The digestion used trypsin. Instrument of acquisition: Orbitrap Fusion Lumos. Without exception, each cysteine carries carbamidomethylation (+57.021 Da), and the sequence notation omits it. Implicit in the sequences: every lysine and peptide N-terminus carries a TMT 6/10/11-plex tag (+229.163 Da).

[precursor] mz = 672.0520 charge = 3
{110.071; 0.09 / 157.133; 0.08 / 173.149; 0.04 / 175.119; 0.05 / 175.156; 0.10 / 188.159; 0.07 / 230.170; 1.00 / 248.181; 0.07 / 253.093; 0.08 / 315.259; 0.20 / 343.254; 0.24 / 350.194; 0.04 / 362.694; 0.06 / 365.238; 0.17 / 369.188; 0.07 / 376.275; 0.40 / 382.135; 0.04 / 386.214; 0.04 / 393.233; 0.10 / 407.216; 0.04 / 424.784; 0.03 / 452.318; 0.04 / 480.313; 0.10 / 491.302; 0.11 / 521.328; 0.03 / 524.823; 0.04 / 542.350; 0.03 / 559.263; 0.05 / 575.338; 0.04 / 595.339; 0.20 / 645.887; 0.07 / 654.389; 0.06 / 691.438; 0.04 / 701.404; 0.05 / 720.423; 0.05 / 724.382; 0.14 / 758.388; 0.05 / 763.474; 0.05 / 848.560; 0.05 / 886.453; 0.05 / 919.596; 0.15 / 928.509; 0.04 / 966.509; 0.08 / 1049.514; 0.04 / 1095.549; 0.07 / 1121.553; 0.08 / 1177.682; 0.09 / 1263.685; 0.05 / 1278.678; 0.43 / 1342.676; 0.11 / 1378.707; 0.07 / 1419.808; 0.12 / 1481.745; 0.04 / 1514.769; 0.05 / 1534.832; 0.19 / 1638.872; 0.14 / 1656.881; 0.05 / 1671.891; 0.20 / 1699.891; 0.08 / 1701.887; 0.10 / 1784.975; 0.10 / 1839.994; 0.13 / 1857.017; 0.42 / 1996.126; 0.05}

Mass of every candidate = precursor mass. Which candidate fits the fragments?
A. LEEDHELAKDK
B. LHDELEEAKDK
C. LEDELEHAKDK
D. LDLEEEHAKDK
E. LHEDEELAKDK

Option B. Matched b and y ions by option: 9 for A, 19 for B, 9 for C, 9 for D and 14 for E.

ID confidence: secure
Fragment ions:
Imm-H	110.071
cleaved tag	230.170
internal HD	253.093
a1	315.259
b1	343.254
b4++	362.694
y1	376.275
internal HDE	382.135
y3++	424.784
a2	452.318
b2	480.313
y2	491.302
y5++	524.823
b3	595.339
y7++	645.887
y8-H2O++	701.404
b4	724.382
y3	848.560
y4	919.596
b6	966.509
b7	1095.549
y6	1177.682
y8	1419.808
y9	1534.832
b10	1638.872
y10	1671.891